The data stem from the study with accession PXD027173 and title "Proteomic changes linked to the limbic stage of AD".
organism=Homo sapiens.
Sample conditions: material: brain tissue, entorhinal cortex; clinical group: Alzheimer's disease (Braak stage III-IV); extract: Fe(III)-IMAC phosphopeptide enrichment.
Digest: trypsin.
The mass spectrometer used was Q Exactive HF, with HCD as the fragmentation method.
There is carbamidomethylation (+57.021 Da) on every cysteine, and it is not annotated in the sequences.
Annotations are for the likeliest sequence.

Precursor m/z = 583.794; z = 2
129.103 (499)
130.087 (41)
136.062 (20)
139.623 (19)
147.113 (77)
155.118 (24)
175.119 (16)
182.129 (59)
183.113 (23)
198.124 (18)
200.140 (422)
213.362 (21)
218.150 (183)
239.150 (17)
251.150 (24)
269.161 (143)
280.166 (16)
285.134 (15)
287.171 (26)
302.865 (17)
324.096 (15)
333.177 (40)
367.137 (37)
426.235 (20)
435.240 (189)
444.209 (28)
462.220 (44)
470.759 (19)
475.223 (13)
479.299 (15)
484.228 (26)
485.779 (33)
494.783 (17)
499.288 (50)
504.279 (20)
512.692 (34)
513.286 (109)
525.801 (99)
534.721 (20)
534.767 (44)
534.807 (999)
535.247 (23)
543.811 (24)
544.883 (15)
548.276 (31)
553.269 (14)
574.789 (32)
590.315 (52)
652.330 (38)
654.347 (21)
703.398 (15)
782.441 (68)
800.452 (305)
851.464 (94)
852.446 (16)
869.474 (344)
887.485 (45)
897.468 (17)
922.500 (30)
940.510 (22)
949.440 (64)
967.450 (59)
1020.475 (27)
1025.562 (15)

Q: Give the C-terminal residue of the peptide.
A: K, lysine.

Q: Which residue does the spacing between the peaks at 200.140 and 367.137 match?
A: Difference 166.997, in line with serine (S) with phosphorylation (residue mass 166.998).

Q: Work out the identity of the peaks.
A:
147.113  y1
218.150  y2
333.177  y3
462.220  y4
590.315  y5
703.398  y6
800.452  y7
967.450  y8
484.228  y8²⁺
548.276  y9²⁺
200.140  b2
367.137  b3
949.440  b8
475.223  b8²⁺
1020.475  b9
129.103  y1-H2O
130.087  y1-NH3
444.209  y4-H2O
782.441  y7-H2O
869.474  y8-H3PO4
435.240  y8-H3PO4²⁺
499.288  y9-H3PO4²⁺
182.129  b2-H2O
183.113  b2-NH3
269.161  b3-H3PO4
479.299  b5-H3PO4
851.464  b8-H3PO4
426.235  b8-H3PO4²⁺
922.500  b9-H3PO4
534.807  precursor-H3PO4²⁺
574.789  precursor-H2O²⁺
654.347  internal PLKEDA

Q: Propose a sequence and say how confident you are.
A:
- AKS[Phospho]PLKEDAK, probability 99%